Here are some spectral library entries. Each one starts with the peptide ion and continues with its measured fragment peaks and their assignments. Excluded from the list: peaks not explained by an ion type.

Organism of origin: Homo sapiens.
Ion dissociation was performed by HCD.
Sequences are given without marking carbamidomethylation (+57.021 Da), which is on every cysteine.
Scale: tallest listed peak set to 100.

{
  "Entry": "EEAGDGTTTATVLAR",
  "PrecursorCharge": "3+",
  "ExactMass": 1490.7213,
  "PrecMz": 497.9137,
  "mz": [129.07, 145.10, 173.09, 173.13, 175.12, 201.12, 229.13, 230.08, 231.10, 241.08, 244.09, 246.16, 259.09, 312.12, 342.21, 357.22, 359.24, 407.74, 458.31, 484.17, 559.36, 612.38, 630.39, 642.24, 713.43, 731.44, 814.48, 832.48],
  "rel": [9.5, 6.4, 5.5, 8.9, 20.4, 6.0, 5.6, 5.0, 16.1, 40.2, 12.1, 17.2, 10.8, 23.0, 5.7, 7.9, 54.8, 5.9, 43.3, 6.8, 100.0, 18.5, 61.0, 10.4, 21.9, 36.8, 14.8, 10.8],
  "assignment": ["internal AG", "internal TA-CO", "internal TA", "internal TV-CO", "y1+", "internal TV", "y2-NH3+", "internal GDG", "a2+", "b2-H2O+", "internal AGD", "y2+", "b2+", "b3-H2O+", "y3-NH3+", "y7-H2O++", "y3+", "y8-H2O++", "y4+", "b5-H2O+", "y5+", "y6-H2O+", "y6+", "b7-H2O+", "y7-H2O+", "y7+", "y8-H2O+", "y8+"]
}
Posterior probability: 99%

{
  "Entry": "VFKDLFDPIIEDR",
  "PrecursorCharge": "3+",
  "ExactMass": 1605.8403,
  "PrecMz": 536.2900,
  "mz": [120.08, 158.09, 175.12, 183.15, 201.12, 211.14, 219.15, 229.12, 244.13, 247.14, 273.12, 276.17, 290.15, 357.21, 371.71, 376.19, 391.20, 401.18, 419.19, 433.23, 433.73, 490.27, 504.28, 532.27, 603.36, 645.36, 742.41, 750.42, 847.44, 857.44, 865.45, 1075.58, 1232.62],
  "rel": [21.9, 3.2, 21.7, 18.9, 5.3, 8.3, 11.1, 6.5, 3.2, 3.9, 4.1, 4.0, 20.7, 2.4, 19.1, 3.1, 3.4, 2.3, 25.2, 3.0, 3.1, 6.5, 5.0, 100.0, 6.8, 25.1, 43.6, 7.2, 4.0, 6.1, 22.3, 3.2, 2.4],
  "assignment": ["immonium F", "y1-NH3+", "y1+", "internal PI-CO", "internal DL-CO", "internal PI", "a2+", "internal DL", "internal KD", "b2+", "y2-NH3+", "internal FK", "y2+", "internal KDL", "y6++", "internal DLF", "internal FKD", "y3-H2O+", "y3+", "b7++", "b7++ 13C", "b4+", "internal FKDL", "y4+", "b5+", "y5+", "y6+", "b6+", "b7-H2O+", "y7+", "b7+", "b9+", "y10+"]
}
Posterior probability: 99%

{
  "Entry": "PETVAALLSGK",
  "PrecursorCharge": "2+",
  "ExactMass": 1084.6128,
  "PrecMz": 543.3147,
  "mz": [129.10, 130.09, 147.11, 173.13, 186.12, 199.11, 199.18, 201.12, 204.13, 227.10, 227.18, 242.15, 256.16, 291.17, 310.14, 328.15, 343.20, 404.25, 409.21, 427.22, 517.33, 534.31, 569.29, 588.38, 659.41, 664.37, 758.48, 841.51, 859.53, 970.55, 988.57],
  "rel": [18.7, 8.8, 14.3, 7.1, 3.9, 79.8, 33.1, 7.8, 14.2, 85.4, 14.9, 4.1, 3.9, 45.6, 16.7, 42.1, 7.0, 21.5, 10.9, 3.2, 15.6, 30.6, 7.9, 24.2, 65.4, 3.7, 28.3, 6.5, 100.0, 8.9, 50.4],
  "assignment": ["y1-H2O+", "y1-NH3+", "y1+", "internal TV-CO", "y2-H2O+", "a2+", "internal LL-CO", "internal TV", "y2+", "b2+", "internal LL", "internal VAA", "internal AAL", "y3+", "b3-H2O+", "b3+", "internal TVAA", "y4+", "b4-H2O+", "b4+", "y5+", "parent-H2O++", "b6+", "y6+", "y7+", "b7-H2O+", "y8+", "y9-H2O+", "y9+", "y10-H2O+", "y10+"]
}
Posterior probability: 99%

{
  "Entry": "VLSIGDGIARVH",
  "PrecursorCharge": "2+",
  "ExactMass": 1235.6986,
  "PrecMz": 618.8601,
  "mz": [110.07, 143.12, 156.08, 171.11, 173.13, 185.17, 201.12, 213.16, 255.15, 258.15, 282.18, 300.19, 373.17, 395.27, 411.25, 412.72, 469.27, 482.29, 503.78, 512.78, 569.33, 652.39, 767.42, 807.42, 824.44, 937.53, 982.57, 1024.56, 1081.65],
  "rel": [30.6, 4.6, 36.4, 6.0, 81.9, 89.3, 34.2, 56.8, 5.8, 9.9, 43.9, 37.2, 5.8, 6.6, 6.3, 10.7, 11.3, 25.5, 4.6, 25.1, 7.5, 56.5, 15.0, 4.9, 100.0, 20.6, 6.1, 57.2, 5.7],
  "assignment": ["immonium H", "internal IG-CO", "y1+", "internal IG", "internal LS-CO", "a2+", "internal LS", "b2+", "y2+", "internal SIG", "b3-H2O+", "b3+", "internal SIGD", "b4-H2O+", "y3+", "y8++", "y9++", "y4+", "y10-H2O++", "y10++", "y11++", "y6+", "y7+", "y8-NH3+", "y8+", "y9+", "b10+", "y10+", "b11+"]
}
Posterior probability: 99%

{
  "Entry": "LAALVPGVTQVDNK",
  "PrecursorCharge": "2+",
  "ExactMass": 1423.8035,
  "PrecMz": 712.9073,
  "mz": [129.10, 157.13, 173.13, 185.13, 185.16, 201.12, 213.16, 230.11, 254.15, 256.16, 261.16, 284.19, 310.21, 341.25, 355.20, 355.23, 369.25, 376.18, 440.32, 468.32, 475.25, 479.25, 483.26, 582.32, 704.35, 939.49, 957.50, 1056.56],
  "rel": [2.2, 1.9, 1.1, 12.6, 1.8, 2.1, 2.0, 1.2, 1.3, 42.3, 4.1, 6.8, 5.1, 14.2, 1.7, 24.3, 22.1, 1.9, 10.3, 8.1, 1.9, 12.8, 5.4, 6.0, 2.4, 2.5, 100.0, 10.2],
  "assignment": ["y1-H2O+", "a2+", "internal VT-CO", "b2+", "internal LV-CO", "internal VT", "internal LV", "internal TQ", "internal VPG", "b3+", "y2+", "internal ALV", "internal LVP", "a4+", "internal PGVT", "internal AALV", "b4+", "y3+", "a5+", "b5+", "y4+", "y9++", "internal PGVTQ", "internal PGVTQV", "y6+", "y9-H2O+", "y9+", "y10+"]
}
Posterior probability: 99%

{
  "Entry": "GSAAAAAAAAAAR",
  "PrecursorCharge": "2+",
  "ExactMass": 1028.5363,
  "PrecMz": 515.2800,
  "mz": [115.09, 143.08, 158.09, 175.12, 198.09, 214.12, 216.10, 246.16, 259.14, 269.13, 285.16, 287.14, 317.19, 330.18, 340.16, 358.17, 388.23, 411.20, 429.21, 459.27, 482.24, 500.25, 530.30, 553.27, 571.29, 601.34, 672.38, 743.42, 814.46],
  "rel": [3.0, 4.8, 2.2, 13.4, 36.8, 5.3, 12.7, 12.3, 11.7, 11.0, 6.4, 23.3, 15.9, 3.3, 26.0, 19.9, 31.7, 26.8, 10.7, 42.6, 12.8, 12.5, 75.5, 13.0, 4.1, 93.9, 100.0, 59.4, 14.6],
  "assignment": ["internal AA-CO", "internal AA", "y1-NH3+", "y1+", "b3-H2O+", "internal AAA", "b3+", "y2+", "a4+", "b4-H2O+", "internal AAAA", "b4+", "y3+", "a5+", "b5-H2O+", "b5+", "y4+", "b6-H2O+", "b6+", "y5+", "b7-H2O+", "b7+", "y6+", "b8-H2O+", "b8+", "y7+", "y8+", "y9+", "y10+"]
}
Posterior probability: 90%